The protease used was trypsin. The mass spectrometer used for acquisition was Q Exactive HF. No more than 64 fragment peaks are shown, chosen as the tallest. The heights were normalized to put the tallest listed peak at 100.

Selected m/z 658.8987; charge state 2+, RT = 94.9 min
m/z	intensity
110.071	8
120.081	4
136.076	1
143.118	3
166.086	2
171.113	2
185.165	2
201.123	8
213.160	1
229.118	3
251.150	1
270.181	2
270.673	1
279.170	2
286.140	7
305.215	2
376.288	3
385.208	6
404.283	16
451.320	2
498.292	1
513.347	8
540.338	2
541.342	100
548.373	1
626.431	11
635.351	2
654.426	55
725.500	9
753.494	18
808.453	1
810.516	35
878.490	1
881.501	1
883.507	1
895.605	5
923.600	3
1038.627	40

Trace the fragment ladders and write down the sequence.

Since the precursor at m/z 658.8987 has charge 2+, its neutral mass is 1315.783 Da.

Stepping through the b ions from the N-terminus, beginning from a proton (1.007):
b1 404.283: +403.276 = V with the terminal +304.21
b2 541.342: +137.059 = H
b3 654.426: +113.084 = L/I
b4 753.494: +99.068 = V
b5 810.516: +57.022 = G
b6 923.600: +113.084 = L/I
b7 1038.627: +115.027 = D
What is left from the last b ion to MH+ less water: 260.15 = a gap consistent with F + L/I

Partial sequence: [TMTpro]-VHLVGLD[260.15 Da]. L stands for leucine or isoleucine, which have the same mass.

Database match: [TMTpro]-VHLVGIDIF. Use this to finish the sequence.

260.15: IF, 260.152 by calculation
Calculated mass 1315.782 Da; observed 1315.783 Da.

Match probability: 0.99
Fragment annotation: 166.086 [y1], 279.170 [y2], 404.283 [b1], 541.342 [b2], 654.426 [b3], 753.494 [b4], 810.516 [b5], 923.600 [b6], 1038.627 [b7], 376.288 [a1], 513.347 [a2], 626.431 [a3], 725.500 [a4], 895.605 [a6], 143.118 [GI-CO internal], 171.113 [GI internal], 185.165 [LV-CO internal], 201.123 [ID-CO internal], 213.160 [LV internal], 229.118 [ID internal], 251.150 [HL internal], 270.181 [LVG internal], 286.140 [GID internal], 385.208 [VGID internal], 110.071 [imm H], 120.081 [imm F], 305.215 [cleaved tag]